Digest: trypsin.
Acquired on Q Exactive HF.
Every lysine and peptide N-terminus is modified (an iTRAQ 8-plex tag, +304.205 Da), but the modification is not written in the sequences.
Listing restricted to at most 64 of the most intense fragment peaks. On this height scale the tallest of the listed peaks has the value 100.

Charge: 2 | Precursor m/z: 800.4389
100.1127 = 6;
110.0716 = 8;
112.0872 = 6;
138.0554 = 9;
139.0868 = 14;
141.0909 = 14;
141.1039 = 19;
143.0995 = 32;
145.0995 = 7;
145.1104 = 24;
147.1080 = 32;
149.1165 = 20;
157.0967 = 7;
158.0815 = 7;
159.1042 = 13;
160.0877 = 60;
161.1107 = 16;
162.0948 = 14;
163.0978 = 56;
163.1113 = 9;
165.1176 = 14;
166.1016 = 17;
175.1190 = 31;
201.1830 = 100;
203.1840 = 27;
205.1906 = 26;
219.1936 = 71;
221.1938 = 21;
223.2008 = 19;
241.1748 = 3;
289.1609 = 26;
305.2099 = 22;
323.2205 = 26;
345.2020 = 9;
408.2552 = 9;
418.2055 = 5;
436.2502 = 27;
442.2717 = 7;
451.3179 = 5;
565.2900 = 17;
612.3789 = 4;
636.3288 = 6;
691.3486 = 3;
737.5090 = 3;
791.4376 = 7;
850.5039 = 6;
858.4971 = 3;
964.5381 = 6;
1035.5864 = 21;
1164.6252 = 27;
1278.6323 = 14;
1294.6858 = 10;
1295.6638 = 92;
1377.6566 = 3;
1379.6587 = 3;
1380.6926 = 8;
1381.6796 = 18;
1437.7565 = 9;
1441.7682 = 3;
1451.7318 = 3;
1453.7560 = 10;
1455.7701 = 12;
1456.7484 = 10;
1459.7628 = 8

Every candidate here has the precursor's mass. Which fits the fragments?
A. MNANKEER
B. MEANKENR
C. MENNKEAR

(B)

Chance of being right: 99%
Identified fragments: y1 175.12, y7 1164.63, b1 436.25, y2 289.16, whole tag 305.21, y6 1035.59, b2 565.29, b6-NH3 1294.69, a1 408.26, prec-H2O²⁺ 791.44, b3 636.33, y5 964.54, imm(R-NH3) 112.09, y4 850.50, y3 418.21